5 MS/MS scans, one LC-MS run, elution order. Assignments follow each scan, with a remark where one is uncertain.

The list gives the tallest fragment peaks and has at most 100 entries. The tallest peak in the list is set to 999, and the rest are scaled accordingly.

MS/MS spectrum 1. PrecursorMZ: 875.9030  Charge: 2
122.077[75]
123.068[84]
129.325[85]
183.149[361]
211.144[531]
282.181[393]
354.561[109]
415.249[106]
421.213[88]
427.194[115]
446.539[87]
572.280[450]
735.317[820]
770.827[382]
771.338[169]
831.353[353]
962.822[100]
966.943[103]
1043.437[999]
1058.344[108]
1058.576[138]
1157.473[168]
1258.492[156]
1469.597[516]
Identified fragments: 572.280 (y5), 831.353 (y8 +GSD), 1043.437 (y10 +PD), 1157.473 (y11 +N), 1469.597 (y14 +PNT), 735.317 (y14^2), 770.827 (y15^2 +A), 211.144 (b2 +PI), 282.181 (b3 +A), 183.149 (a2), 427.194 (int(PNTN))
Possible peptides:
#1 PIAPNTNPDGSDNPEGR 90%

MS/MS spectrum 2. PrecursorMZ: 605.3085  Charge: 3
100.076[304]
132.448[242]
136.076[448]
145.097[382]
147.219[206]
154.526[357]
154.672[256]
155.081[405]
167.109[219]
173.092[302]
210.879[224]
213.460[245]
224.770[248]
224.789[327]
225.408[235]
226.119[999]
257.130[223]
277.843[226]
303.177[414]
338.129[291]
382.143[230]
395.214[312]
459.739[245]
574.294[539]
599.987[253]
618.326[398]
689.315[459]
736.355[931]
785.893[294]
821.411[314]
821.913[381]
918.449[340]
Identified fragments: 303.177 (y3 +AGR), 574.294 (y6 +GVD), 689.315 (y7 +N[Deamidated]), 918.449 (y9 +TK), 459.739 (y9^2), 736.355 (y13^2), 785.893 (y14^2 +V), 821.411 (y15^2 +A), 173.092 (b2 +AT), 155.081 (b2-18), 226.119 (b3-18), 145.097 (a2), 136.076 (imm(Y)), 821.913 (y15^2 iso1)
Possible peptides:
#1 ATAVYNYLTKN[Deamidated]GVDAGR 90%

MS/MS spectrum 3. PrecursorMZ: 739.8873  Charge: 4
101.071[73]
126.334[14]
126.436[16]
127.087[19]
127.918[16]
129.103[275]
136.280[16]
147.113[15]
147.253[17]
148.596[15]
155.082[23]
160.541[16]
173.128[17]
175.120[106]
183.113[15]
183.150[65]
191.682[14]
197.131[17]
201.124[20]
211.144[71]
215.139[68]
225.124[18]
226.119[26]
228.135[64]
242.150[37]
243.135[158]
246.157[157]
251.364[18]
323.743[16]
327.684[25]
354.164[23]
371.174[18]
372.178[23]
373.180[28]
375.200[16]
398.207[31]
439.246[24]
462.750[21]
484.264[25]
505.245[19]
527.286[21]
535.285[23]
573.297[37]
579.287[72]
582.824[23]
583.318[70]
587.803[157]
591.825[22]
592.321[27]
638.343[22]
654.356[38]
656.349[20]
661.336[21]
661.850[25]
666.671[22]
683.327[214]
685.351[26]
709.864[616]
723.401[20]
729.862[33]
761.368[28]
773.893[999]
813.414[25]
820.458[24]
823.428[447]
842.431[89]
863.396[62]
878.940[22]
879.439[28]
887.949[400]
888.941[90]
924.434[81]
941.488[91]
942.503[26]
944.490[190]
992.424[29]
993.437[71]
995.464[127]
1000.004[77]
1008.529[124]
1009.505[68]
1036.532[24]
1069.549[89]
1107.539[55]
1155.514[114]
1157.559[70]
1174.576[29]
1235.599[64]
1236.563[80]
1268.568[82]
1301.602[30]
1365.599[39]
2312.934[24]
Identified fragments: 175.120 (y1 +R), 246.157 (y2 +A), 375.200 (y3 +E), 573.297 (y5 +PT), 587.803 (y10^2), 661.336 (y11^2 +F), 709.864 (y12^2 +P), 773.893 (y14^2 +AG), 823.428 (y15^2 +V), 887.949 (y16^2 +E), 944.490 (y17^2 +L), 1008.529 (y18^2 +Q), 228.135 (b5^2), 583.318 (b6 +Q), 654.356 (b7 +A), 327.684 (b7^2), 842.431 (b9 +ST), 1069.549 (b11 +VQ), 535.285 (b11^2), 591.825 (b12^2 +L), 656.349 (b13^2 +E), 1157.559 (y10-17), 579.287 (y10-17^2), 729.862 (y13-17^2), 878.940 (y16-18^2), 879.439 (y16-17^2), 1000.004 (y18-17^2), 462.750 (b10-17^2), 582.824 (b12-18^2), 101.071 (a2), 127.087 (int(GP-28)), 155.082 (int(GP)), 173.128 (int(TV-28)), 183.113 (int(TV-18)), 201.124 (int(TV)), 215.139 (int(LE-28)), 225.124 (int(LE-18)), 226.119 (int(AGP)), 242.150 (int(QL)), 243.135 (int(LE)), 398.207 (int(PTQA)), 505.245 (int(PFPY))
Possible peptides:
#1 GAKPTQASTVQLEVAGPFPYGQRPTEAR 99%

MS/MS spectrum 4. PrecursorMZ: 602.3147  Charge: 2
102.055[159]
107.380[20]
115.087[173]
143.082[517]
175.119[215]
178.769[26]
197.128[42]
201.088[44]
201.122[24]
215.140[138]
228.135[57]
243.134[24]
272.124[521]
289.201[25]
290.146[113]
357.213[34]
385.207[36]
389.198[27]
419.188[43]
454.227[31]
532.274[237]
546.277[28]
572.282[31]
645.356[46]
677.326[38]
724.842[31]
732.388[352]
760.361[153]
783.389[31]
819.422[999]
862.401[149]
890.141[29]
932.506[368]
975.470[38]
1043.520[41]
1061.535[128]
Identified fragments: 819.422 (y7), 932.506 (y8 +I), 143.082 (b2 +AA), 272.124 (b3 +Q[Deamidated]), 385.207 (b4 +I), 115.087 (a2), 357.213 (a4), 201.088 (int(AQ[Deamidated])), 215.140 (int(Q[Deamidated]I-28)), 243.134 (int(Q[Deamidated]I)), 102.055 (imm(E))
Possible peptides:
#1 AAQ[Deamidated]IEQTGEKK 35%

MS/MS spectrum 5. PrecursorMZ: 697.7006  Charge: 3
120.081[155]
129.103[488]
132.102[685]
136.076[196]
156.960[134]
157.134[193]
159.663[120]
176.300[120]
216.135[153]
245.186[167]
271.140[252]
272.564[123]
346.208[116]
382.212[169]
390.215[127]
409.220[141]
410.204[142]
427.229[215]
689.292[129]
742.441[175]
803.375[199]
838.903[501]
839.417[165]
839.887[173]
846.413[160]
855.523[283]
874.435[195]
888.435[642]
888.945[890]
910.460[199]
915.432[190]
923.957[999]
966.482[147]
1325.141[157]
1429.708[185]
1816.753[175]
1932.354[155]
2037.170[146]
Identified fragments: 132.102 (y1 +L), 245.186 (y2 +I), 271.140 (b3 +GVN), 838.903 (b15^2), 888.435 (b16^2 +V), 923.957 (b17^2 +A), 129.103 (a2), 216.135 (int(KS)), 120.081 (imm(F))
Possible peptides:
#1 GVNFDFDKSNLRPDAVAIL 90%

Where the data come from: Digest: trypsin. The instrument was Q Exactive, and the fragmentation method was HCD.